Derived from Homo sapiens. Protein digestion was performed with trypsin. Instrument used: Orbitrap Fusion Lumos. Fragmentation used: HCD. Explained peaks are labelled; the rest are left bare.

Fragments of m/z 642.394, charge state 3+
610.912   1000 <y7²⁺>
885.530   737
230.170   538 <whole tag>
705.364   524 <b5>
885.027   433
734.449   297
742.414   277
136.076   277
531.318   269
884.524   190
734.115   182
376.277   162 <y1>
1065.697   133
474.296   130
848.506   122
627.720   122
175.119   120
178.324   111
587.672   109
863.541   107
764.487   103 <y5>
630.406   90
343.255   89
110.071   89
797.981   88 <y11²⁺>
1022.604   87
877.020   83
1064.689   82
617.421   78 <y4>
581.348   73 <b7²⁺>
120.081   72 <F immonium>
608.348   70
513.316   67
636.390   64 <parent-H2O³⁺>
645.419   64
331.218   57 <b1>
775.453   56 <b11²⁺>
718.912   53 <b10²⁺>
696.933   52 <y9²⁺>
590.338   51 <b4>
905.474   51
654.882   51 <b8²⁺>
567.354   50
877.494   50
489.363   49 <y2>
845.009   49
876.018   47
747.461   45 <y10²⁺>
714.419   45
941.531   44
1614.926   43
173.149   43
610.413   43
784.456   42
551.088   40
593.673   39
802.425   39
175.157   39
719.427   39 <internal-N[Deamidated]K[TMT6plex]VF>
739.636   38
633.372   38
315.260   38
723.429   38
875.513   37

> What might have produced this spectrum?
[TMT6plex]-TTTGN[Deamidated]K[TMT6plex]VFGALK[TMT6plex]
Match confidence: secure

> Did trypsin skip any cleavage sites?
1 found, after K6.

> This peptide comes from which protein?
Large ribosomal subunit protein uL18 (RPL5, P46777), residues 153 to 164.

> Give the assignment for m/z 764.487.
The identity of the m/z 764.487 peak is y5: the last 5 residues (FGALK), charge 1+.

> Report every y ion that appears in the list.
y1, y2, y4, y5, y7, y9, y10 and y11.